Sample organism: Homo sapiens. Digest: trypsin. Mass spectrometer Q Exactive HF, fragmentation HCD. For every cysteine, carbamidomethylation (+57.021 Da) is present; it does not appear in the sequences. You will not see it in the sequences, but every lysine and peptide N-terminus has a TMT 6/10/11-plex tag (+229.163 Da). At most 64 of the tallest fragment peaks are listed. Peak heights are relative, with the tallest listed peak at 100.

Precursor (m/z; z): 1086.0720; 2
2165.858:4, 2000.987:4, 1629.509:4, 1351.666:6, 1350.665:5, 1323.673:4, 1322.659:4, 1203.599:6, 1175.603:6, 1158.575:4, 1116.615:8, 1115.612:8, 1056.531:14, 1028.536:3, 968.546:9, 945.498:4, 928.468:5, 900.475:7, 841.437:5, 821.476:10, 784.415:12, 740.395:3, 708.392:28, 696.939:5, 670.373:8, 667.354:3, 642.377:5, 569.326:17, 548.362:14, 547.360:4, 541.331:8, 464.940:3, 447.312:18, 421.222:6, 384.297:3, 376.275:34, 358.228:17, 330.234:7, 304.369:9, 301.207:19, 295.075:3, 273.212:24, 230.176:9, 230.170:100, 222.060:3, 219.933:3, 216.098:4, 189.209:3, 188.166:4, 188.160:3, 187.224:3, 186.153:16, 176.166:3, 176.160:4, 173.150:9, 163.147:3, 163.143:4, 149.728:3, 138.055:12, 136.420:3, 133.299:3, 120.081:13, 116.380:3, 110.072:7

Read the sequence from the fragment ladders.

The precursor's neutral mass is 2170.129 Da, given m/z 1086.0720 and charge 2+.

Reading the y ions from the C-terminus, with water plus a proton (19.018) as the start:
y1 376.275: +357.257 = K(+229.16)
y2 447.312: +71.037 = A
y3 548.362: +101.050 = T
y4 708.392: +160.030 = C(+57.02)
y5 821.476: +113.084 = L/I
y6 968.546: +147.070 = F
y7 1115.612: +147.066 = F
Intact peptide (MH+) less the final y ion: 1055.52 = a stretch that the mass alone does not identify

The b-ion series, read from the N-terminus, with a start of 1.007 (one proton):
b1 301.207: +300.200 = A with the terminal +229.16
b2 358.228: +57.021 = G
b4 569.326: +211.098 = possibly N + P
b5 670.373: +101.047 = T
b6 784.415: +114.042 = N
b7 841.437: +57.022 = G
b8 928.468: +87.031 = S
b9 1056.531: +128.063 = Q
b10 1203.599: +147.068 = F
b11 1350.665: +147.066 = F

Together the steps give AG[gap 211.098]TNGSQFFLCTAK, with each open stretch written as its mass. Read L as L or I.

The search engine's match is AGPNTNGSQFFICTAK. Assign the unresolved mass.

- PN: calculated 211.096, observed 211.098
Its calculated mass is 2170.125 Da, and the precursor gives 2170.129.

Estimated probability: 99%
Fragment annotation: [(230.170, "whole tag"), (376.275, "y1"), (708.392, "y4"), (273.212, "a1"), (301.207, "b1"), (447.312, "y2"), (569.326, "b4"), (358.228, "b2"), (548.362, "y3"), (1056.531, "b9"), (120.081, "Imm-F"), (784.415, "b6"), (821.476, "y5"), (968.546, "y6"), (1116.615, "y7 iso1"), (1115.612, "y7"), (541.331, "a4"), (670.373, "b5"), (330.234, "a2"), (900.475, "a8"), (1203.599, "b10"), (1351.666, "b11 iso1"), (1175.603, "a10"), (642.377, "a5"), (841.437, "b7"), (928.468, "b8"), (1350.665, "b11"), (216.098, "NT internal"), (1028.536, "a9")]